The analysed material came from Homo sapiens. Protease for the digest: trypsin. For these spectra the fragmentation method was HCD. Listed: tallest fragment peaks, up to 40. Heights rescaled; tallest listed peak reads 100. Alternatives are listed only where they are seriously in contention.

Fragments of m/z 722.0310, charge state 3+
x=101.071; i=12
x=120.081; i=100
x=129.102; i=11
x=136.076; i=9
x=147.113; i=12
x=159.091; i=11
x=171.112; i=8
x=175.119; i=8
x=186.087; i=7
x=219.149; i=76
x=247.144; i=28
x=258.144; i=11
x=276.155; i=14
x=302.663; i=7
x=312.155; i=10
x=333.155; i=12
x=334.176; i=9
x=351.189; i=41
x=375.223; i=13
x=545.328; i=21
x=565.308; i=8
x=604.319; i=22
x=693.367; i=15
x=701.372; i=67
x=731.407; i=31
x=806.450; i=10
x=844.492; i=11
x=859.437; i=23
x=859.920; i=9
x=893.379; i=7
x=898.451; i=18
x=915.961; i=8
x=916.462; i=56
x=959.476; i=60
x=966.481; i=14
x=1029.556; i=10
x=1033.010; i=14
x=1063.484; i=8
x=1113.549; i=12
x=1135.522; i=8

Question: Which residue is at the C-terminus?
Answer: Lysine, written K.

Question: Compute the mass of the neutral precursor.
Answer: It comes to 2163.071 Da, via (m/z − 1.00728) × 3.

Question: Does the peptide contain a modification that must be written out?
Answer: Yes, it bears carbamidomethylation on C5.

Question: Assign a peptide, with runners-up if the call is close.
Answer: VFSIC[Carbamidomethyl]RGEGEGQIWGLVEK
Est. probability: 99%
Could also be: none close

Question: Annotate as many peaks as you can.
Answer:
mz,ion
101.071,imm(Q)
120.081,imm(F)
129.102,y1-H2O
147.113,y1
159.091,imm(W)
171.112,int GL
186.087,int GQ
219.149,a2
247.144,b2
258.144,y2-H2O
276.155,y2
334.176,b3
375.223,y3
545.328,y5
731.407,y6
844.492,y7
915.961,y16++
959.476,y17++
1033.010,y18++
1135.522,b10

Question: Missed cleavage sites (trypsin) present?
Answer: It contains 1, located after R6.

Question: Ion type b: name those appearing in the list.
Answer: b2, b3 and b10.

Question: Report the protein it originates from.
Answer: Nestin (NES, P48681), residues 489 to 507.